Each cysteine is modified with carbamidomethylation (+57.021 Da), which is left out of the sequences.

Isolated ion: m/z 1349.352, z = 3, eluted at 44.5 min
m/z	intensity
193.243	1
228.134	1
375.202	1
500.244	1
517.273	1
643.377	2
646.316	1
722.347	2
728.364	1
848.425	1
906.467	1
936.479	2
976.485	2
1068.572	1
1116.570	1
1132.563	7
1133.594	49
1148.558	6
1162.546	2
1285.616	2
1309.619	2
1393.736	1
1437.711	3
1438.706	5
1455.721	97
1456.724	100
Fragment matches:
1456.724 → y13 iso1
1455.721 → y13
1148.558 → y10
1438.706 → y13-17
1437.711 → y13-18
936.479 → y8
722.347 → y6
1285.616 → y11
728.364 → y13^2+
228.134 → internal NI
Call: [+42.0106]-M[+15.9949]SQLERNIETIINTFHQYSVKLGHPDTLNQGEFK
Conf.: uncertain
Lower-ranked matches: none in contention

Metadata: Species sampled: Homo sapiens. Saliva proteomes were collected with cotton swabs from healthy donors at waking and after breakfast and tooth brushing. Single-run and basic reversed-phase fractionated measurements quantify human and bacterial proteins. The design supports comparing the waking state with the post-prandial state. Conditions of this sample: material: saliva; clinical group: healthy; fraction: 8. Protease used: trypsin. Fragmentation | HCD.